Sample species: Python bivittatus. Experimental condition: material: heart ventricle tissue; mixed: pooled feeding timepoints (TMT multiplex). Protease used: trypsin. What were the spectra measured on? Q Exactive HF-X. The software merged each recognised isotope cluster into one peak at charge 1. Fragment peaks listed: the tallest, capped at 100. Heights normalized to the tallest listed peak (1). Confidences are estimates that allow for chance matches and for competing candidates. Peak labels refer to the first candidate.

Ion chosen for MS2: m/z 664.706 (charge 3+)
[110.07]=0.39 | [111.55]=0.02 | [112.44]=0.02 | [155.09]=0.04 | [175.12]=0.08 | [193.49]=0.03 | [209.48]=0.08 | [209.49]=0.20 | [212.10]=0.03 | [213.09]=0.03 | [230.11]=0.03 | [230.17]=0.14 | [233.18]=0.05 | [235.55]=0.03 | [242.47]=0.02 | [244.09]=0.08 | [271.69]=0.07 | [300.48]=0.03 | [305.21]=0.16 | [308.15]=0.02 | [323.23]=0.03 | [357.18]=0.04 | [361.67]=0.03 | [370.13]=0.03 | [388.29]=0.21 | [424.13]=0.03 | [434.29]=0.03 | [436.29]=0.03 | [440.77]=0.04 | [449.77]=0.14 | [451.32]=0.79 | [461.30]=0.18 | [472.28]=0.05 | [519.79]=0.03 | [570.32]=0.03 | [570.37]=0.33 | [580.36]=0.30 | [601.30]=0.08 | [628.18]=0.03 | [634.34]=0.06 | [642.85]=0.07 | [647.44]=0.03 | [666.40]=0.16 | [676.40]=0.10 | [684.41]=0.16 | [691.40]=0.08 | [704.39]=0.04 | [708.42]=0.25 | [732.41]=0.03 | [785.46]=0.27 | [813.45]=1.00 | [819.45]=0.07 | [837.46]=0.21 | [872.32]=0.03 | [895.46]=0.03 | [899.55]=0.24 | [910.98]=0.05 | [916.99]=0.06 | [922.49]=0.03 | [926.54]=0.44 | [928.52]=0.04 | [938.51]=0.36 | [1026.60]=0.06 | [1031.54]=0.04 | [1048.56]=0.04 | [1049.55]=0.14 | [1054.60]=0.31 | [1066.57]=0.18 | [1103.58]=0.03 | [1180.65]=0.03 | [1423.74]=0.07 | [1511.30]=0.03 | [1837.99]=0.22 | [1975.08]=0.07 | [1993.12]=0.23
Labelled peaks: 451.32 is y1 +K(tmtpro), 580.36 is y2 +E, 708.42 is y3 +Q, 837.46 is y4 +E, 938.51 is y5 +T, 1066.57 is y6 +Q, 570.37 is b2 +HK(tmtpro), 684.41 is b3 +N, 813.45 is b4 +E, 926.54 is b5 +I, 1054.60 is b6 +Q, 642.85 is b8^2+ +TE, 434.29 is y1-17, 691.40 is y3-17, 819.45 is y4-18, 1048.56 is y6-18, 1049.55 is y6-17, 666.40 is b3-18, 785.46 is a4, 1026.60 is a6, 212.10 is internal QT-18, 230.11 is internal QT, 244.09 is internal NE, 357.18 is internal NEI, 676.40 is internal K(tmtpro)NE, 110.07 is immonium H, 305.21 is whole tag
Match: HK(tmtpro)NEIQTEQEK(tmtpro)
Certainty: near certain
Next best: none found
Matched intensity: 66%; From protein: MICOS complex subunit MIC60 (IMMT, A0A9F2RAL8); Protein positions: 460-470